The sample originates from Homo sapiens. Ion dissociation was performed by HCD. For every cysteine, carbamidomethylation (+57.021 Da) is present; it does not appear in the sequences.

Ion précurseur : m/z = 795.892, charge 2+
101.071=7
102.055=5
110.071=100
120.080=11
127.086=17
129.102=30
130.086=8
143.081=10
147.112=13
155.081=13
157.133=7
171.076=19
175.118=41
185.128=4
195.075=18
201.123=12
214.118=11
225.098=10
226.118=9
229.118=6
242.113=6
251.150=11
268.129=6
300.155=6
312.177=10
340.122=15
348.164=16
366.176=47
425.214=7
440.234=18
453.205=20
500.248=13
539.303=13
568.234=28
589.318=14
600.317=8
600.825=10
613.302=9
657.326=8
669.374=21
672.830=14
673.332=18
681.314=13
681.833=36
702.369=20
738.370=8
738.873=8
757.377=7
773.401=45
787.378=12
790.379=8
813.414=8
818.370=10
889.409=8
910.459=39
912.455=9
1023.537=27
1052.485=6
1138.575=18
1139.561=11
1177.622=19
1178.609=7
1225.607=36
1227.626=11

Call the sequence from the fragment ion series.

A neutral mass of 1589.769 Da follows from the precursor at m/z 795.892 with charge 2+.

y ladder, read from the C-terminal end, beginning with water plus a proton (19.018):
y1 175.118: +156.100 = R
y2 312.177: +137.059 = H
y3 440.234: +128.057 = Q
y4 539.303: +99.069 = V
y5 702.369: +163.066 = Y
y6 773.401: +71.032 = A
y7 910.459: +137.058 = H
y8 1023.537: +113.078 = L/I
y9 1138.575: +115.038 = D
y10 1225.607: +87.032 = S
From the last y ion to the whole peptide (MH+): 365.17 = a gap of unknown composition

b ions, from the N-terminus, starting at a proton (1.007):
b2 229.118: +228.111 = possibly D + L/I, or E + V, or M + P (order not shown)
b3 366.176: +137.058 = H
b4 453.205: +87.029 = S
b5 568.234: +115.029 = D
b6 681.314: +113.080 = L/I
b7 818.370: +137.056 = H
b8 889.409: +71.039 = A
b9 1052.485: +163.076 = Y

The steps fix [228.111 Da]HSDLHAYVQHR, where a mass stands for residues that they leave open. Read L as L or I.

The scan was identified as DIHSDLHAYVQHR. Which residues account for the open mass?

The gap of 228.111 is DI, calculated 228.111.
Whole peptide: calculated 1589.770 Da, measured 1589.769.

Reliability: secure, 99%
Interpreted peaks:
110.071 → H immonium
366.176 → b3
773.401 → y6
175.118 → y1
910.459 → y7
1225.607 → y10
681.833 → y11^2
568.234 → b5
1023.537 → y8
702.369 → y5
453.205 → b4
440.234 → y3
1138.575 → y9
673.332 → y11-17^2
348.164 → b3-18
340.122 → int HSD
672.830 → y11-18^2
539.303 → y4
681.314 → b6
201.123 → a2
787.378 → precursor-17^2
251.150 → int IH
312.177 → y2
818.370 → b7
225.098 → int HS
613.302 → y10^2
738.873 → y12^2 M+1
738.370 → y12^2
790.379 → a7
889.409 → b8
101.071 → Q immonium
425.214 → a4
229.118 → b2
1052.485 → b9